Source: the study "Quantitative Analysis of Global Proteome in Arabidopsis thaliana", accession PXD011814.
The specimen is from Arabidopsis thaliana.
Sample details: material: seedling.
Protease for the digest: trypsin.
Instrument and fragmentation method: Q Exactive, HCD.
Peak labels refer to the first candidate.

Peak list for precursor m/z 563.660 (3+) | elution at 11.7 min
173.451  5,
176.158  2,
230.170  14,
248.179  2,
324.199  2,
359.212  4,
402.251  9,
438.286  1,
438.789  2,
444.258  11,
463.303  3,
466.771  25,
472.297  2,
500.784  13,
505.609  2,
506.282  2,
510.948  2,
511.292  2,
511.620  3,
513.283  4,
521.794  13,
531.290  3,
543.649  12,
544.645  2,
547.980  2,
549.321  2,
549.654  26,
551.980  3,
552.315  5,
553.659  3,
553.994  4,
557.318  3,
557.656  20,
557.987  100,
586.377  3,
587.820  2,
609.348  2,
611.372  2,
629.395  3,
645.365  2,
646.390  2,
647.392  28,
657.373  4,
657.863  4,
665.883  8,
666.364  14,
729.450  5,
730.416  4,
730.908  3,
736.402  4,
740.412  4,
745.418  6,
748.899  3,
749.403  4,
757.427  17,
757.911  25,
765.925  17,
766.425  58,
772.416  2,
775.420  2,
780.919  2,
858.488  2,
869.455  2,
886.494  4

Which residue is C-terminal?
Lysine, symbol K.

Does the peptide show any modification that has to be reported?
Yes, it bears a TMT 6/10/11-plex tag on the N-terminus and a TMT 6/10/11-plex tag on K10.

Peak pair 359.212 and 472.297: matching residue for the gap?
Delta = 113.085; match: leucine or isoleucine (L/I) (residue mass 113.084).

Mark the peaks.
463.30 (y2 +SK[TMT6plex]); 647.39 (y4 +PS); 324.20 (y4++); 402.25 (y5++ +R); 466.77 (y6++ +E); 531.29 (y7++ +E); 609.35 (y8++ +R); 665.88 (y9++ +L); 444.26 (y9+++); 359.21 (b1 +[TMT6plex]-E); 472.30 (b2 +L); 757.43 (b4 +RE); 886.49 (b5 +E); 521.79 (b6++ +R); 657.37 (y9-NH3++); 611.37 (b3-NH3); 740.41 (b4-NH3); 869.46 (b5-NH3); 513.28 (b6-NH3++); 858.49 (a5); 557.66 (prec-H2O+++); 557.99 (prec-NH3+++); 230.17 (whole tag)

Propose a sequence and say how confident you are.
[TMT6plex]-ELREERPSSK[TMT6plex] (99%)